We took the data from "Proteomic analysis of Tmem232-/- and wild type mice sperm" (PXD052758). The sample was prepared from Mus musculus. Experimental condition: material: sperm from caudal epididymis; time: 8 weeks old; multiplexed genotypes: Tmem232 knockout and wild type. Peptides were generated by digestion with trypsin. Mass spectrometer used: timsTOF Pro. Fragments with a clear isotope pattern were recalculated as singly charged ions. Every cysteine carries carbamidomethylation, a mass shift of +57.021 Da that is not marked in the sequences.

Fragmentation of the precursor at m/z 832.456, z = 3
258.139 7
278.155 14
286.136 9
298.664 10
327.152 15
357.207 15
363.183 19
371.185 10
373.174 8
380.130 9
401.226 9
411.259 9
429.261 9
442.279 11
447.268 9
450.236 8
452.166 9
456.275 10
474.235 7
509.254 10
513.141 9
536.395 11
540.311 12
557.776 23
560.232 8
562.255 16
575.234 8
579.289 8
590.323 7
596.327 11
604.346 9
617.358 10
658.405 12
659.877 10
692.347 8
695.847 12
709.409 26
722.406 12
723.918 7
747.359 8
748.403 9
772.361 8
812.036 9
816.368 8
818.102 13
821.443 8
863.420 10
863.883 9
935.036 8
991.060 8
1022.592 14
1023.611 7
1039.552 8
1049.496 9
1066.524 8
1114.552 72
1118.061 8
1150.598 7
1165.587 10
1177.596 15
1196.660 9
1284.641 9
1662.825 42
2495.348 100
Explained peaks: prec (2495.35), y6 (709.41), b11 (1177.60), y5 (596.33), y5++ (298.66), y12++ (659.88), a3 (286.14), b10 (1049.50), y8++ (447.27), y5-NH3 (579.29), y18++ (991.06), y13++ (723.92)
What it could be:
* (-17.03)-QTTSNLGHLNKPSIQALIHGLNR (0.90)
Modifications: cyclisation to pyroglutamate on the N-terminus | Monoisotopic mass: 2494.3405 Da | Share of listed intensity explained: 26% | Bonds covered: 6 of 22 | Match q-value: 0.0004 | Source protein: 26S proteasome non-ATPase regulatory subunit 14 (Psmd14, O35593) | Position in protein: 176-198 | Protein's organism: Mus musculus | Order not shown by the fragments: Q1-N5, L6-N10, P12-Q15, A16-L17, H19-R23